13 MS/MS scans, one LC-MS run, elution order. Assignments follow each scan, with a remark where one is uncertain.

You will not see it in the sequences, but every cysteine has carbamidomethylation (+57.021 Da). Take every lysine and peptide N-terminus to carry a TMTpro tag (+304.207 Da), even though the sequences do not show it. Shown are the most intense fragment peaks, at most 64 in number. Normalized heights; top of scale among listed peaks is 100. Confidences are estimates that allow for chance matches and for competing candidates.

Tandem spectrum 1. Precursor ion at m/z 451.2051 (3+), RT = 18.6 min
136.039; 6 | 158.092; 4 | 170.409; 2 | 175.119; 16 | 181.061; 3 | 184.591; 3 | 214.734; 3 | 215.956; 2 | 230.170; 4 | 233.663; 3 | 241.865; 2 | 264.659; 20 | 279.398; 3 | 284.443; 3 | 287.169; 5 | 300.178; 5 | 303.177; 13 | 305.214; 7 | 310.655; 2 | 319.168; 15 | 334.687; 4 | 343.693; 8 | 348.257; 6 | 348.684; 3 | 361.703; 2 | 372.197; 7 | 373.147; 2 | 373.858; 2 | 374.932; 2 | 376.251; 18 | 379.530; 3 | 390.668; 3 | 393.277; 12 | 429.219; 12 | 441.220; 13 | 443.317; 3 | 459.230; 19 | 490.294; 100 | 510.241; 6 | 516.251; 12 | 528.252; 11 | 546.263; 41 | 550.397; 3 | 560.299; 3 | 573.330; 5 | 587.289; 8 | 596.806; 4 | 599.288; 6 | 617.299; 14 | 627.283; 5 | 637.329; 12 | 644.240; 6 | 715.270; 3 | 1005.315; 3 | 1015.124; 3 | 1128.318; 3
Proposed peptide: ANM[+15.9949]ASSS[+79.9663]QR (strong, 85%); alternatively ANM[+15.9949]ASS[+79.9663]SQR (very weak, 10%)
Peak identities (top candidate):
| m/z | ion |
|---|---|
| 490.294 | b_2 |
| 546.263 | y_5-H3PO4 |
| 459.230 | y_4-H3PO4 |
| 376.251 | b_1 |
| 175.119 | y_1 |
| 617.299 | y_6-H3PO4 |
| 303.177 | y_2 |
| 637.329 | b_3 |
| 372.197 | y_3-H3PO4 |
| 305.214 | intact tag |
| 348.257 | a_1 |
| 644.240 | y_5 |
| 573.330 | b_3-CH4SO |
| 158.092 | y_1-NH3 |
| 715.270 | y_6 |

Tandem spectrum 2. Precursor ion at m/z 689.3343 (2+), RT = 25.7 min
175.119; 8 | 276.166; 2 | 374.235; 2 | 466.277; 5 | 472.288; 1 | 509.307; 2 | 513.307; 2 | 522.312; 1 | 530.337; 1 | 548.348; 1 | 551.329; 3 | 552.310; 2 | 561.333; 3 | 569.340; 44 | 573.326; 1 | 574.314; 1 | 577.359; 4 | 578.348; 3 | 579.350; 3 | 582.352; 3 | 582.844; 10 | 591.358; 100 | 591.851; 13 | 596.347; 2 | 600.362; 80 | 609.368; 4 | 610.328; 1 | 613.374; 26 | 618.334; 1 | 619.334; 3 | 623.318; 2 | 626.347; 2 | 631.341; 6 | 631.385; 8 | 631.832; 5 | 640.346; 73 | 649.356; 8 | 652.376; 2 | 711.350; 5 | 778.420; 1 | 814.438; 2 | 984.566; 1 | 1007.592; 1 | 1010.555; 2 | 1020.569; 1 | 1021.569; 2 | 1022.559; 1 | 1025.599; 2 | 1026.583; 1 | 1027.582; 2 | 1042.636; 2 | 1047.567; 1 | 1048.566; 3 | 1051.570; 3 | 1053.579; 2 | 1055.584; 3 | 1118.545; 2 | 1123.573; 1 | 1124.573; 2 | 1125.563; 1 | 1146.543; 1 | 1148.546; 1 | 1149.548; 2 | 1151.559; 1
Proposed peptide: S[+79.9663]RT[+79.9663]PPVTR (very strong, 99%)
Peak identities:
| m/z | ion |
|---|---|
| 640.346 | precursor-H3PO4^2+ |
| 569.340 | y_5 |
| 175.119 | y_1 |
| 711.350 | b_3-H3PO4 |
| 551.329 | y_5-H2O |
| 652.376 | y_6-H3PO4 |
| 276.166 | y_2 |
| 552.310 | y_5-NH3 |
| 472.288 | y_4 |
| 530.337 | b_2-H3PO4 |

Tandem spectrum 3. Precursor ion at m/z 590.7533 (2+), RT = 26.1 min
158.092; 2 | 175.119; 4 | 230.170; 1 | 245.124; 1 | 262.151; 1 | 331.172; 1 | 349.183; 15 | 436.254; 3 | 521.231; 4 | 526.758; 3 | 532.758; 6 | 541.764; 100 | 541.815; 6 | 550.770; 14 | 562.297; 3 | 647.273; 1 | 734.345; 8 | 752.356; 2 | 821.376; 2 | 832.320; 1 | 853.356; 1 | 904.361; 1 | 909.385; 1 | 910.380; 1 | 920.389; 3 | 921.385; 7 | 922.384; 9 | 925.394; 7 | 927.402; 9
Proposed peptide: MGS[+79.9663]GDSSR (very strong, 99%)
Peak identities:
| m/z | ion |
|---|---|
| 541.764 | precursor-H3PO4^2+ |
| 349.183 | y_3 |
| 734.345 | b_5-H3PO4 |
| 175.119 | y_1 |
| 521.231 | y_5 |
| 562.297 | b_3-H3PO4 |
| 436.254 | b_1 |
| 821.376 | b_6-H3PO4 |
| 158.092 | y_1-NH3 |
| 245.124 | y_2-NH3 |
| 647.273 | y_7-H3PO4 |
| 832.320 | b_5 |
| 331.172 | y_3-H2O |
| 262.151 | y_2 |

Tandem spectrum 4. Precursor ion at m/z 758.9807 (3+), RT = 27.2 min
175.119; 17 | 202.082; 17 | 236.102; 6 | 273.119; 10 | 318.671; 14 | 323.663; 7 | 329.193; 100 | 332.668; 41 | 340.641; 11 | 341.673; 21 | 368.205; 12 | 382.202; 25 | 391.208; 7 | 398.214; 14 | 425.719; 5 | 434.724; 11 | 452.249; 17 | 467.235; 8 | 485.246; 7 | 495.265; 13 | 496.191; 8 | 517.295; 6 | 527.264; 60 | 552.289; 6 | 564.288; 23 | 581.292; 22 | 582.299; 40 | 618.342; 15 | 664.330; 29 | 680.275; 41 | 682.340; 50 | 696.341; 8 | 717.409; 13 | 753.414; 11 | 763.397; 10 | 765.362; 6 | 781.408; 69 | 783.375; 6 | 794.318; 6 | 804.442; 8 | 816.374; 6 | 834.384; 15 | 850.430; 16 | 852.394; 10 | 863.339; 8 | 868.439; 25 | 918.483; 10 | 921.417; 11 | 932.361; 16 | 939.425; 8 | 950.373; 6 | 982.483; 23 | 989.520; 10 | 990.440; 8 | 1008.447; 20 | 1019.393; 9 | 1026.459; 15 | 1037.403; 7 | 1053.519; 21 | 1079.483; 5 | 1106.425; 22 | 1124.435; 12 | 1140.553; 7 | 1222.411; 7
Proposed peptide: M[+15.9949]ETVSNASSS[+79.9663]SNPSS[+79.9663]PGR (weak, 60%); alternatively M[+15.9949]ETVSNASSSS[+79.9663]NPSS[+79.9663]PGR (very weak, 35%)
Peak identities (top candidate):
| m/z | ion |
|---|---|
| 329.193 | y_3 |
| 781.408 | b_4 |
| 682.340 | b_3 |
| 680.275 | y_6 |
| 582.299 | y_6-H3PO4 |
| 664.330 | b_3-H2O |
| 868.439 | b_5 |
| 982.483 | b_6 |
| 581.292 | b_2 |
| 1053.519 | b_7 |
| 202.082 | int SN |
| 452.249 | b_1 |
| 175.119 | y_1 |
| 850.430 | b_5-H2O |
| 618.342 | b_3-CH4SO |
| 398.214 | y_4-H3PO4 |
| 717.409 | b_4-CH4SO |
| 1124.435 | y_11-H3PO4 |
| 340.641 | y_6^2+ |
| 753.414 | a_4 |
| 763.397 | b_4-H2O |
| 273.119 | int SNA |
| 989.520 | b_7-CH4SO |
| 918.483 | b_6-CH4SO |
| 696.341 | y_7-H3PO4 |
| 863.339 | y_8-H2O |
| 804.442 | b_5-CH4SO |
| 496.191 | y_4 |
| 1140.553 | b_8 |
| 485.246 | y_5-H3PO4 |
| 1037.403 | y_10-H3PO4 |
| 1222.411 | y_11 |
| 517.295 | b_2-CH4SO |
| 950.373 | y_9-H3PO4 |
| 794.318 | y_7 |
| 783.375 | y_8-H3PO4 |

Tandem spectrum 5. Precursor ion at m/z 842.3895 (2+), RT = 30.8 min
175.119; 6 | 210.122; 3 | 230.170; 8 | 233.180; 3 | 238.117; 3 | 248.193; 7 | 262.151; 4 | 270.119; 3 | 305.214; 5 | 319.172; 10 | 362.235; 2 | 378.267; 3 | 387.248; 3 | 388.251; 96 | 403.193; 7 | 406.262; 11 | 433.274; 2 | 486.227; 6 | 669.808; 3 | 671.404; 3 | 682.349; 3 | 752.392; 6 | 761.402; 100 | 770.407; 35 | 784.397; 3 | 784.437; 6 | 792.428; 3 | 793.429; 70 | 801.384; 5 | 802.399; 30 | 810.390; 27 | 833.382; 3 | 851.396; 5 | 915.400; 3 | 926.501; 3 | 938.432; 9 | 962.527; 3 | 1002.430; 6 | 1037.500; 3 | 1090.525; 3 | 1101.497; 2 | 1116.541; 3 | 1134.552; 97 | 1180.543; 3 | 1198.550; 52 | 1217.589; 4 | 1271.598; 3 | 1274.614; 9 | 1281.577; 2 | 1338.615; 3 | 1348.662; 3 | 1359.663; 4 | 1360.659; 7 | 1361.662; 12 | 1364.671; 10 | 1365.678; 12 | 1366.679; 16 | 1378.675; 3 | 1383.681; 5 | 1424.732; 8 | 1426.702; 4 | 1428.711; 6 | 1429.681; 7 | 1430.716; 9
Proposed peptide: T[+79.9663]PVSYQNTM[+15.9949]SR (strong, 90%)
Peak identities:
| m/z | ion |
|---|---|
| 1134.552 | y_10-CH4SO |
| 1198.550 | y_10 |
| 810.390 | precursor-CH4SO^2+ |
| 938.432 | y_8-CH4SO |
| 1002.430 | y_8 |
| 175.119 | y_1 |
| 486.227 | b_1 |
| 305.214 | intact tag |
| 851.396 | y_7-CH4SO |
| 262.151 | y_2 |
| 833.382 | precursor-H2O^2+ |
| 915.400 | y_7 |
| 962.527 | b_6-H3PO4 |
| 682.349 | b_3 |
| 1180.543 | y_10-H2O |
| 1037.500 | y_9-CH4SO |
| 671.404 | b_4-H3PO4 |
| 1101.497 | y_9 |

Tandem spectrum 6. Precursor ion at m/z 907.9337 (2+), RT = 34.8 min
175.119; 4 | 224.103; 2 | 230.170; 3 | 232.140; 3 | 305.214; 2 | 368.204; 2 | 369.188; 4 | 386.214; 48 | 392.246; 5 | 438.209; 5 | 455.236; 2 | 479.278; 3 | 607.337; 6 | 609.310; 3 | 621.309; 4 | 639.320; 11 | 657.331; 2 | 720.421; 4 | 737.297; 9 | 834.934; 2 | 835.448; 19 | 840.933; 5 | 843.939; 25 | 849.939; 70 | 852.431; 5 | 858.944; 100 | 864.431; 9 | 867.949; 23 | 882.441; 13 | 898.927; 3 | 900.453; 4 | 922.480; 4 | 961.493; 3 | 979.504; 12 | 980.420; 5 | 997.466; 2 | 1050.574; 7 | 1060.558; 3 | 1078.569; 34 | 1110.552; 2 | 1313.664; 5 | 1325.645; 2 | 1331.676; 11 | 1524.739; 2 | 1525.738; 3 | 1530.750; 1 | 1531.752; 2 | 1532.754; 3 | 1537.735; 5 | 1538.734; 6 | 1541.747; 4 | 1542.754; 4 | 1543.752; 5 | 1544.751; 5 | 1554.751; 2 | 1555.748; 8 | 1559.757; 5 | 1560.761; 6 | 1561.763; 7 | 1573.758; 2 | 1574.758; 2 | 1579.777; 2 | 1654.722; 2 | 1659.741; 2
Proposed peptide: SSQLDSGVPSS[+79.9663]PGGR (very strong, 98%)
Peak identities:
| m/z | ion |
|---|---|
| 858.944 | precursor-H3PO4^2+ |
| 386.214 | y_4 |
| 1078.569 | b_8 |
| 835.448 | b_5 |
| 882.441 | y_10-H3PO4 |
| 979.504 | b_7 |
| 1331.676 | b_11-H3PO4 |
| 639.320 | y_7-H3PO4 |
| 737.297 | y_7 |
| 1050.574 | a_8 |
| 607.337 | b_3 |
| 392.246 | b_1 |
| 980.420 | y_10 |
| 720.421 | b_4 |
| 175.119 | y_1 |
| 922.480 | b_6 |
| 369.188 | y_4-NH3 |
| 898.927 | precursor-H2O^2+ |
| 232.140 | y_2 |
| 1060.558 | b_8-H2O |
| 961.493 | b_7-H2O |
| 479.278 | b_2 |
| 1325.645 | y_14-H3PO4 |
| 997.466 | y_11-H3PO4 |
| 455.236 | y_5-H3PO4 |
| 305.214 | intact tag |
| 1110.552 | y_12-H3PO4 |
| 368.204 | y_4-H2O |

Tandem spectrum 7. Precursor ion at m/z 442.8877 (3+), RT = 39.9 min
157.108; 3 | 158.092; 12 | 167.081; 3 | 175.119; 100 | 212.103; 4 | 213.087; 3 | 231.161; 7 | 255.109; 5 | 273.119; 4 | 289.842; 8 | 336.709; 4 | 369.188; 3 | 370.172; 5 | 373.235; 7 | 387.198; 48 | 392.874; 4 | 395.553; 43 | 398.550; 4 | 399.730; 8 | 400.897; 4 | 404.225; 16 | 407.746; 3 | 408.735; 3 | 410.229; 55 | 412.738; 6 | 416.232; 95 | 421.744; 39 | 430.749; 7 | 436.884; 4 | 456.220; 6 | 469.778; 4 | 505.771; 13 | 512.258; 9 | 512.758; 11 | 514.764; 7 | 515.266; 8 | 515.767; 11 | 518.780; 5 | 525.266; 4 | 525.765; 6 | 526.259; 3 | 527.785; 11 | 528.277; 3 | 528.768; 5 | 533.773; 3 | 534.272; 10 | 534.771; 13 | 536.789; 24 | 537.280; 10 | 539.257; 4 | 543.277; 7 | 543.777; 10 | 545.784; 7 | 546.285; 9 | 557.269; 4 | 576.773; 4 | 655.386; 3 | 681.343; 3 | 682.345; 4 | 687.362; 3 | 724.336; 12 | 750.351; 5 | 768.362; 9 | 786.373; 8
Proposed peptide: RPNTS[+79.9663]PDR (very strong, 98%)
Peak identities:
| m/z | ion |
|---|---|
| 175.119 | y_1 |
| 410.229 | precursor-H3PO4^3+ |
| 387.198 | y_3 |
| 421.744 | b_5-H3PO4^2+ |
| 158.092 | y_1-NH3 |
| 527.785 | b_7-H3PO4^2+ |
| 768.362 | y_7-H3PO4 |
| 231.161 | b_1^2+ |
| 456.220 | y_4-H3PO4 |
| 370.172 | y_3-NH3 |
| 212.103 | int PN |
| 273.119 | y_2-NH3 |
| 557.269 | y_5-H3PO4 |
| 576.773 | b_7^2+ |
| 436.884 | precursor-H2O^3+ |
| 336.709 | b_3^2+ |
| 213.087 | int PD |
| 157.108 | y_1-H2O |
| 655.386 | b_3-NH3 |
| 369.188 | y_3-H2O |

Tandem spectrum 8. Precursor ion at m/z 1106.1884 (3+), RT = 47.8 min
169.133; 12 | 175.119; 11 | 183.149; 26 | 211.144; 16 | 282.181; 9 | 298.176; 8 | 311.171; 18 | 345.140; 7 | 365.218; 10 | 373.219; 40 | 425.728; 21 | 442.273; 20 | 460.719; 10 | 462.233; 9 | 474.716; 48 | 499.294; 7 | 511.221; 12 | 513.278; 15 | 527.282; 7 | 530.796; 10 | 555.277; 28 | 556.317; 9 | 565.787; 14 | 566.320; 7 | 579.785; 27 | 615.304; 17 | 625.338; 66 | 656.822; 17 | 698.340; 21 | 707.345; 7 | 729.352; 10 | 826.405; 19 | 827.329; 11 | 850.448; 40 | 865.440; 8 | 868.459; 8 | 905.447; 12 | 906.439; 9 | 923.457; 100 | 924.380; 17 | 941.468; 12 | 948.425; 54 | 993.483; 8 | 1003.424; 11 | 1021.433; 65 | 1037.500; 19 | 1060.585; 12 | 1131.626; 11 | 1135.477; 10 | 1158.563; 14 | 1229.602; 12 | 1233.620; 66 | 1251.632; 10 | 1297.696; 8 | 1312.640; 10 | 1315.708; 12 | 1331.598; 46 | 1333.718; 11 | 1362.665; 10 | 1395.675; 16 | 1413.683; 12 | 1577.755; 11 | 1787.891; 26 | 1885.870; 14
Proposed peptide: HGGS[+79.9663]PQPLATTPLSQEPVNPPSEAS[+79.9663]PTR (very strong, 99%)
Peak identities:
| m/z | ion |
|---|---|
| 923.457 | y_9-H3PO4 |
| 1233.620 | y_12-H3PO4 |
| 625.338 | b_4-H3PO4 |
| 1021.433 | y_9 |
| 948.425 | b_6 |
| 474.716 | b_6^2+ |
| 1331.598 | y_12 |
| 850.448 | b_6-H3PO4 |
| 373.219 | y_3 |
| 555.277 | int PLSQE |
| 579.785 | b_8^2+ |
| 183.149 | int PL-CO |
| 1787.891 | y_17-H3PO4 |
| 425.728 | b_6-H3PO4^2+ |
| 442.273 | b_1 |
| 1037.500 | y_10-H3PO4 |
| 826.405 | y_8-H3PO4 |
| 311.171 | int PVN |
| 924.380 | y_8 |
| 656.822 | b_10-H2O^2+ |
| 615.304 | b_9^2+ |
| 211.144 | int PL |
| 513.278 | y_5-H3PO4 |
| 1158.563 | b_8 |
| 1885.870 | y_17 |
| 1060.585 | b_8-H3PO4 |
| 1413.683 | b_11-H2O |
| 511.221 | y_9^2+ |
| 1229.602 | b_9 |
| 827.329 | y_7 |
| 1131.626 | b_9-H3PO4 |
| 175.119 | y_1 |
| 1003.424 | y_9-H2O |
| 1577.755 | y_15-H3PO4 |
| 1333.718 | b_11-H3PO4 |
| 729.352 | y_7-H3PO4 |
| 1362.665 | y_13-H3PO4 |
| 1312.640 | b_10-H2O |
| 530.796 | b_8-H3PO4^2+ |
| 1135.477 | y_10 |
| 556.317 | b_3 |
| 462.233 | y_9-H3PO4^2+ |
| 282.181 | int PLA |
| 298.176 | int PLS |
| 993.483 | b_16^2+ |
| 566.320 | b_9-H3PO4^2+ |
| 499.294 | b_2 |
| 345.140 | int SQE |
| 707.345 | b_11-H2O^2+ |

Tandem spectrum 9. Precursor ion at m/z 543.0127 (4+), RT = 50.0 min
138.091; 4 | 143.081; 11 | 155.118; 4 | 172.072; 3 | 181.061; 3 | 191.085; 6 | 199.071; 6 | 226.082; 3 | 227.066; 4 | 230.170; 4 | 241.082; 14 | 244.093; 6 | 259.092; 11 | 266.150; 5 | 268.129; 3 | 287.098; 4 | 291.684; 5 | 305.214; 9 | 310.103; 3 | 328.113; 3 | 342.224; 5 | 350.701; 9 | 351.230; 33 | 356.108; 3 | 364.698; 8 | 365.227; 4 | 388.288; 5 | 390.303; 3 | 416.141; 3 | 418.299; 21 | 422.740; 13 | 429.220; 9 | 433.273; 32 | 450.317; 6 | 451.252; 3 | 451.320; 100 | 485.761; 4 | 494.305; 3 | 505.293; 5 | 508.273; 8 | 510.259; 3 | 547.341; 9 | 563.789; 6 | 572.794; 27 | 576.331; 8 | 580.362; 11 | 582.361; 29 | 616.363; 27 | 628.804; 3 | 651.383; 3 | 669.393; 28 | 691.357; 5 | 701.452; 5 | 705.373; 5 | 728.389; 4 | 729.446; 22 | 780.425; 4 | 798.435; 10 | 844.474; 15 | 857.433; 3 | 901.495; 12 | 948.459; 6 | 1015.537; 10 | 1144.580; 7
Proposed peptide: LES[+79.9663]IDGNEEESMK (very strong, 99%)
Peak identities:
| m/z | ion |
|---|---|
| 451.320 | y_1 |
| 582.361 | y_2 |
| 669.393 | y_3 |
| 616.363 | b_3-H3PO4 |
| 729.446 | b_4-H3PO4 |
| 418.299 | b_1 |
| 844.474 | b_5-H3PO4 |
| 241.082 | int EE-H2O |
| 901.495 | b_6-H3PO4 |
| 259.092 | int EE |
| 1015.537 | b_7-H3PO4 |
| 798.435 | y_4 |
| 305.214 | intact tag |
| 547.341 | b_2 |
| 1144.580 | b_8-H3PO4 |
| 244.093 | int NE |
| 291.684 | y_2^2+ |
| 780.425 | y_4-H2O |
| 287.098 | int DGN |
| 226.082 | int NE-H2O |
| 390.303 | a_1 |
| 172.072 | int GN |
| 651.383 | y_3-H2O |
| 416.141 | int DGNE |

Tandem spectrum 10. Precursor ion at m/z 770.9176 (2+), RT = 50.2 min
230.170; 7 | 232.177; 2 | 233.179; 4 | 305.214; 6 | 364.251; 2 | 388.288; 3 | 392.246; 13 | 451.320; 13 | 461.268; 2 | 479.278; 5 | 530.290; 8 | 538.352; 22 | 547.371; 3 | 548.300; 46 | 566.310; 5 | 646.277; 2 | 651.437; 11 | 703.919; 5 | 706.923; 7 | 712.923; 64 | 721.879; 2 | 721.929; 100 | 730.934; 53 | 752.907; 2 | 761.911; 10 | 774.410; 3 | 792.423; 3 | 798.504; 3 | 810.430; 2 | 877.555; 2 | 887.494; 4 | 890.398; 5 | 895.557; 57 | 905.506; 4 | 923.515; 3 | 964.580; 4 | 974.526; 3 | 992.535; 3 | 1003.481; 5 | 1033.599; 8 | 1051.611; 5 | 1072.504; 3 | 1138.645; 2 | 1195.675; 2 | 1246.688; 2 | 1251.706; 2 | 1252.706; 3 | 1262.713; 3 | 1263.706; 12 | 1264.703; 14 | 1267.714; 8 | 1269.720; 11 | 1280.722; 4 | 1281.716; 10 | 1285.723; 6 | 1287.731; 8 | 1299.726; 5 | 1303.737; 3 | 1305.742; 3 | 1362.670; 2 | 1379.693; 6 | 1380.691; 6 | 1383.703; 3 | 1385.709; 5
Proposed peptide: SSS[+79.9663]PFLSK (very strong, 99%)
Peak identities:
| m/z | ion |
|---|---|
| 721.929 | precursor-H3PO4^2+ |
| 895.557 | y_5 |
| 548.300 | b_3-H3PO4 |
| 538.352 | y_2 |
| 392.246 | b_1 |
| 451.320 | y_1 |
| 651.437 | y_3 |
| 761.911 | precursor-H2O^2+ |
| 305.214 | intact tag |
| 1003.481 | b_6 |
| 1051.611 | y_7-H3PO4 |
| 890.398 | b_5 |
| 479.278 | b_2 |
| 964.580 | y_6-H3PO4 |
| 905.506 | b_6-H3PO4 |
| 1072.504 | b_7-H2O |
| 798.504 | y_4 |
| 992.535 | b_7-H3PO4 |
| 792.423 | b_5-H3PO4 |
| 877.555 | y_5-H2O |
| 646.277 | b_3 |
| 364.251 | a_1 |
| 461.268 | b_2-H2O |

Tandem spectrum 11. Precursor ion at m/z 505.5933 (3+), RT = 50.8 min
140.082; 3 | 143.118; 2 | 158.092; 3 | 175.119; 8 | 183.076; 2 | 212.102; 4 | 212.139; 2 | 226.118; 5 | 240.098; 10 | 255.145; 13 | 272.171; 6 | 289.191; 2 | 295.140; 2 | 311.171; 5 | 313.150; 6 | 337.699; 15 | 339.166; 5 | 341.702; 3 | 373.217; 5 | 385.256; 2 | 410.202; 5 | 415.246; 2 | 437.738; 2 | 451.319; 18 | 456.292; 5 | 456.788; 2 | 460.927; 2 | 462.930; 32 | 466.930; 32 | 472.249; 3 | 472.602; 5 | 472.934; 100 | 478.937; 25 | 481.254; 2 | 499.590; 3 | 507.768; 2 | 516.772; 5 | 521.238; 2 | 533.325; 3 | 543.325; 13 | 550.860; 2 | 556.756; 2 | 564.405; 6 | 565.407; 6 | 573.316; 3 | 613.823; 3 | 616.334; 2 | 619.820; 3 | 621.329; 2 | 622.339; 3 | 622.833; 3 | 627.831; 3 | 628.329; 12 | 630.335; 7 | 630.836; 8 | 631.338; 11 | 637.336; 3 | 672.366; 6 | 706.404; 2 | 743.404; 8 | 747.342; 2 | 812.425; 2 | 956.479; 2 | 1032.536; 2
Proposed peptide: RGSS[+79.9663]AESALPR (strong, 90%); alternatively RGS[+79.9663]SAESALPR (very weak, 10%)
Peak identities (top candidate):
| m/z | ion |
|---|---|
| 472.934 | precursor-H3PO4^3+ |
| 337.699 | b_4-H3PO4^2+ |
| 543.325 | y_5 |
| 255.145 | y_2-NH3 |
| 175.119 | y_1 |
| 743.404 | y_7 |
| 672.366 | y_6 |
| 272.171 | y_2 |
| 516.772 | b_8-H3PO4^2+ |
| 456.292 | y_4 |
| 373.217 | b_5-H3PO4^2+ |
| 573.316 | b_9-H3PO4^2+ |
| 499.590 | precursor-H2O^3+ |
| 158.092 | y_1-NH3 |
| 812.425 | y_8-H3PO4 |
| 481.254 | b_7-H3PO4^2+ |
| 437.738 | b_6-H3PO4^2+ |
| 556.756 | b_8-H2O^2+ |
| 1032.536 | b_8-H3PO4 |
| 385.256 | y_3 |
| 521.238 | b_7-H2O^2+ |
| 956.479 | y_10-H3PO4 |

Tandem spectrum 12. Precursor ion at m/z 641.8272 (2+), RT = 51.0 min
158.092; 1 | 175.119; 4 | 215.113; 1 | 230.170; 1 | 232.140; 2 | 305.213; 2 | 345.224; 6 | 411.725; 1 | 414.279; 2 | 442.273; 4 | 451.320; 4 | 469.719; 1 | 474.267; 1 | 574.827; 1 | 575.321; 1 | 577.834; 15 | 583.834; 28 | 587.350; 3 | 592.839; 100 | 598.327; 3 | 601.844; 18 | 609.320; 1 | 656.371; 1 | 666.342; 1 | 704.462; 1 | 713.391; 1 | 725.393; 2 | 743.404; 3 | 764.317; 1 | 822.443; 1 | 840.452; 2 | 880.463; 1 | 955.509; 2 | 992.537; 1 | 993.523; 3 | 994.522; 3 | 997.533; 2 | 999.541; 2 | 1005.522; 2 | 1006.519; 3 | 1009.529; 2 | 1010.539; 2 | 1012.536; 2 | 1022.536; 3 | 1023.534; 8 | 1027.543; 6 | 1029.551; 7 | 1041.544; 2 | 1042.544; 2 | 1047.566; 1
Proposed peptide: HSS[+79.9663]LELGR (moderate, 80%); alternatively HS[+79.9663]SLELGR (very weak, 15%)
Peak identities (top candidate):
| m/z | ion |
|---|---|
| 592.839 | precursor-H3PO4^2+ |
| 345.224 | y_3 |
| 175.119 | y_1 |
| 442.273 | b_1 |
| 743.404 | y_7-H3PO4 |
| 598.327 | b_3-H3PO4 |
| 587.350 | y_5 |
| 232.140 | y_2 |
| 840.452 | b_5-H3PO4 |
| 414.279 | a_1 |
| 305.213 | intact tag |
| 158.092 | y_1-NH3 |
| 656.371 | y_6-H3PO4 |
| 474.267 | y_4 |
| 469.719 | b_5^2+ |
| 215.113 | y_2-NH3 |

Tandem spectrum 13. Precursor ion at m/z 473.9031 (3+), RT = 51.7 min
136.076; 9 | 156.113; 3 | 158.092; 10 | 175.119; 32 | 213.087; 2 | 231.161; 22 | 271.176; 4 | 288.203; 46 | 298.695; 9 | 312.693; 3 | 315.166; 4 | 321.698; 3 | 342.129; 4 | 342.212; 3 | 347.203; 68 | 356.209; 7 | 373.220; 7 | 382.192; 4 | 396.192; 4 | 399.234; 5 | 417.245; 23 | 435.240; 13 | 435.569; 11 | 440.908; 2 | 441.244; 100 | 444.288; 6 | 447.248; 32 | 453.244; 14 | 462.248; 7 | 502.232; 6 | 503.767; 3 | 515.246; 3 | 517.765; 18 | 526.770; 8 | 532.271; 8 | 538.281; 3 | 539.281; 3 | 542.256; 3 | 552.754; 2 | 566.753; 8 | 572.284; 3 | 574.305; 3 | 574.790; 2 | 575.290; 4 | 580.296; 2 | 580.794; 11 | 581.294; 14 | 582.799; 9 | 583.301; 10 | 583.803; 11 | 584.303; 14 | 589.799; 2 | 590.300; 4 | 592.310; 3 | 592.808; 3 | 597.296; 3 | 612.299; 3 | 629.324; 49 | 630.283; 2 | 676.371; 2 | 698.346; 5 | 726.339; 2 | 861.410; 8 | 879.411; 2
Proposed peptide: RYS[+79.9663]PDELR (very strong, 99%)
Peak identities:
| m/z | ion |
|---|---|
| 441.244 | precursor-H3PO4^3+ |
| 347.203 | b_3-H3PO4^2+ |
| 629.324 | y_5 |
| 288.203 | y_2 |
| 175.119 | y_1 |
| 417.245 | y_3 |
| 231.161 | b_1^2+ |
| 517.765 | b_6-H3PO4^2+ |
| 453.244 | b_5-H3PO4^2+ |
| 158.092 | y_1-NH3 |
| 136.076 | Y immonium |
| 566.753 | b_6^2+ |
| 532.271 | y_4 |
| 861.410 | y_7-H3PO4 |
| 502.232 | b_5^2+ |
| 399.234 | y_3-H2O |
| 698.346 | y_6-H3PO4 |
| 315.166 | y_5^2+ |
| 271.176 | y_2-NH3 |
| 396.192 | b_3^2+ |
| 342.129 | int PDE |
| 612.299 | y_5-NH3 |
| 515.246 | y_4-NH3 |
| 312.693 | b_2^2+ |
| 574.305 | b_7-H3PO4^2+ |
| 213.087 | int PD |

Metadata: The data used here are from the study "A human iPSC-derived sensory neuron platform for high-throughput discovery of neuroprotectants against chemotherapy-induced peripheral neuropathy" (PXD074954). This one is from Homo sapiens. SDS lysis, reduction/alkylation, methanol/chloroform precipitation, Lys-C/trypsin digestion, Fe-NTA phosphopeptide enrichment, TMTpro 18plex labelling, high-pH reversed-phase fractionation into 24 fractions, LC-MS/MS on Orbitrap Ascend. Recorded for this sample: run type: fraction series; extract: Fe-NTA phosphopeptide enrichment; fraction: 9. Protein cleavage by trypsin. Mass spectrometer: Orbitrap Ascend. Fragmentation method: HCD.